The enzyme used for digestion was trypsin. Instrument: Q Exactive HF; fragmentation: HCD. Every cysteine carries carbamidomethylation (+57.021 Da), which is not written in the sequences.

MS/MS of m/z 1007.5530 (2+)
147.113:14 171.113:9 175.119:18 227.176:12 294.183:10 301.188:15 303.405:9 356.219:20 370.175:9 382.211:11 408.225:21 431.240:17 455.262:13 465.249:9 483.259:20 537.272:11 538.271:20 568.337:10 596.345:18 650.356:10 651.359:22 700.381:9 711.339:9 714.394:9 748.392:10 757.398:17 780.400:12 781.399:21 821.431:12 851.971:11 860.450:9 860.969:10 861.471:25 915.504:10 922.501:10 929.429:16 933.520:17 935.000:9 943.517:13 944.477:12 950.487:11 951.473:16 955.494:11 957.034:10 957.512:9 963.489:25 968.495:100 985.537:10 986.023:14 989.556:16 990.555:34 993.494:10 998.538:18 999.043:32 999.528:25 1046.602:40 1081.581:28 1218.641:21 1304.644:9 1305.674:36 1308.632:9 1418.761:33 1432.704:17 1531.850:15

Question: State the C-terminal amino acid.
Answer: Lysine (K)

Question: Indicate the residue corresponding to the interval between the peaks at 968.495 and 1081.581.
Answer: Subtraction gives 113.086, which matches the residue mass of leucine or isoleucine (L/I) (113.084).

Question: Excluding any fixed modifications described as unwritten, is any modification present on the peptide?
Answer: None to report.

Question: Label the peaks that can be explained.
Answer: 147.113: y1+, 294.183: y2+, 431.240: y3+, 700.381: y6+, 757.398: y7+, 968.495: y9+, 1081.581: y10+, 1218.641: y11+, 1305.674: y12+, 1418.761: y13+, 1531.850: y14+, 957.034: y18++, 370.175: b4+, 483.259: b5+, 596.345: b6+, 933.520: b9+, 1046.602: b10+, 860.969: b17++, 950.487: y9-H2O+, 951.473: y9-NH3+, 465.249: b5-H2O+, 915.504: b9-H2O+, 748.392: b15-NH3++, 851.971: b17-H2O++, 171.113: a2+, 455.262: a5+, 998.538: precursor-H2O++, 999.043: precursor-NH3++, 227.176: int(LI), 382.211: int(PNGL)

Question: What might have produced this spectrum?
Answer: {"TPNGLILSHLPNGPTAHFK": "high, 99%"}

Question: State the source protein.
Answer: Ribosome production factor 1 (RPF1, Q9H9Y2), residues 204 to 222.

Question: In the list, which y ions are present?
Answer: y1, y2, y3, y6, y7, y9, y10, y11, y12, y13, y14 and y18.